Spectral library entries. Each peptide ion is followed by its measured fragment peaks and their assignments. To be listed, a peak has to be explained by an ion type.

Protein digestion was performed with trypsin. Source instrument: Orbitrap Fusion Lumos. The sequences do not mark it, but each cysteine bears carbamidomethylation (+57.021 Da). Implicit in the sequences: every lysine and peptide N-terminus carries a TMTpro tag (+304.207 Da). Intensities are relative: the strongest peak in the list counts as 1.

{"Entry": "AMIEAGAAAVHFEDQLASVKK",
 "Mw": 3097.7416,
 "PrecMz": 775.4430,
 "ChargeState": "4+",
 "mass": [110.071, 305.215, 376.251, 442.313, 451.319, 507.290, 535.365, 570.882, 620.375, 637.370, 663.863, 691.454, 748.968, 749.417, 770.939, 813.487, 820.456, 859.425, 877.471, 887.019, 948.511, 955.552, 1005.092, 1019.546, 1069.718, 1076.129, 1090.588, 1189.660],
 "h": [0.27, 0.27, 0.22, 0.13, 0.78, 0.22, 0.35, 0.41, 0.38, 0.71, 0.39, 0.26, 0.28, 0.34, 0.23, 0.61, 0.15, 0.40, 0.21, 1.00, 0.34, 0.75, 0.12, 0.33, 0.18, 0.12, 0.59, 0.41],
 "ion": ["imm H", "whole tag", "b1", "y2++", "y1", "b2", "y4++", "y5++", "b3", "y11+++", "b11++", "y7++", "y8++", "b4", "p-H2O++++", "y9++", "b5", "b14++", "b6", "y10++", "b7", "y11++", "y12++", "b8", "y4", "y14++", "b9", "b10"]}
Chance of being right: 99%

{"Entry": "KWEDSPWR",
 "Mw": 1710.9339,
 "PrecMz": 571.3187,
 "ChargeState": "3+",
 "mass": [175.119, 305.215, 344.172, 361.199, 369.262, 371.172, 441.224, 458.250, 462.299, 526.823, 528.257, 545.282, 584.336, 618.848, 627.853, 660.309, 676.381, 975.429],
 "h": [0.17, 0.04, 0.04, 0.02, 0.09, 0.01, 0.09, 0.09, 0.03, 0.07, 0.05, 1.00, 0.30, 0.06, 0.21, 0.09, 0.02, 0.12],
 "ion": ["y1", "whole tag", "y2-NH3", "y2", "b1++", "internal SPW", "y3-NH3", "y3", "b2++", "b3++", "y4-NH3", "y4", "b4++", "b5-H2O++", "b5++", "y5", "b6++", "y7"]}
Chance of being right: 99%

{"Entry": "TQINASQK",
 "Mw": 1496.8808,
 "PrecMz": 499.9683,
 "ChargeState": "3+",
 "mass": [228.134, 281.679, 305.215, 378.268, 406.262, 451.320, 506.325, 516.312, 534.320, 561.366, 562.352, 579.378, 619.410, 630.379, 647.405, 649.388, 666.410, 737.446, 761.446, 832.486, 851.489, 901.499],
 "h": [0.04, 0.06, 0.07, 0.03, 0.24, 0.55, 0.09, 0.08, 1.00, 0.04, 0.20, 0.25, 0.07, 0.04, 0.36, 0.03, 0.27, 0.07, 0.16, 0.04, 0.04, 0.02],
 "ion": ["internal IN", "y2-NH3++", "whole tag", "a1", "b1", "y1", "a2", "b2-H2O", "b2", "y2-H2O", "y2-NH3", "y2", "a3", "b3-NH3", "b3", "y3-NH3", "y3", "y4", "b4", "b5", "y5", "b6-H2O"]}
Chance of being right: 99%

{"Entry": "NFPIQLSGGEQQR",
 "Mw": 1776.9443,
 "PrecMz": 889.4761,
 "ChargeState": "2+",
 "mass": [175.119, 286.150, 303.177, 305.215, 339.202, 391.262, 419.258, 431.236, 538.331, 566.326, 617.299, 663.379, 674.319, 748.463, 761.349, 776.461, 874.435, 904.515, 985.472, 1002.494, 1017.602, 1115.572, 1195.613, 1212.630, 1359.694],
 "h": [0.24, 0.08, 0.05, 0.13, 0.10, 0.10, 1.00, 0.33, 0.52, 0.85, 0.04, 0.10, 0.15, 0.08, 0.27, 0.21, 0.14, 0.15, 0.04, 0.23, 0.12, 0.06, 0.06, 0.67, 0.10],
 "ion": ["y1", "y2-NH3", "y2", "whole tag", "internal PIQ", "a1", "b1", "y3", "a2", "b2", "y5", "b3", "y6", "a4", "y7", "b4", "y8", "b5", "y9-NH3", "y9", "b6", "y10", "y11-NH3", "y11", "y12"]}
Chance of being right: 99%

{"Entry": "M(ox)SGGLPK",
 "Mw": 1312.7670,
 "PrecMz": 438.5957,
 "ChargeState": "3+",
 "mass": [274.690, 305.214, 388.255, 451.320, 452.251, 548.373, 589.323, 596.302, 625.330, 653.324],
 "h": [0.69, 0.26, 0.05, 1.00, 0.14, 0.94, 0.50, 0.12, 0.08, 0.96],
 "ion": ["y2++", "whole tag", "y5++", "y1", "b1", "y2", "b4-CH4SO", "b3", "a4", "b4"]}
Chance of being right: 99%

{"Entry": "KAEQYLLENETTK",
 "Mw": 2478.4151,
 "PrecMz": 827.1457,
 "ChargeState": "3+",
 "mass": [244.092, 305.214, 369.261, 451.320, 469.301, 533.330, 552.367, 614.862, 653.414, 671.404, 727.946, 737.520, 782.457, 792.467, 821.469, 849.493, 849.988, 896.499, 914.009, 914.509, 937.598, 964.531, 965.033, 1007.534, 1025.543, 1065.653, 1138.625, 1200.723, 1228.715, 1251.711, 1341.808, 1454.892],
 "h": [0.05, 0.09, 0.09, 0.32, 0.28, 0.45, 0.32, 0.98, 0.44, 1.00, 0.40, 0.10, 0.21, 0.29, 0.23, 0.14, 0.17, 0.33, 0.09, 0.13, 0.04, 0.04, 0.06, 0.07, 0.35, 0.08, 0.24, 0.04, 0.10, 0.06, 0.09, 0.04],
 "ion": ["internal EN", "whole tag", "b1++", "y1", "b3++", "b4++", "y2", "b5++", "y3", "b6++", "b7++", "b1", "y4", "b8++", "p-NH3+++", "b9++", "b9++ 13C", "y5", "b10++", "b10++ 13C", "b3", "b11++", "b11++ 13C", "y6-H2O", "y6", "b4", "y7", "a5", "b5", "y8", "b6", "b7"]}
Chance of being right: 99%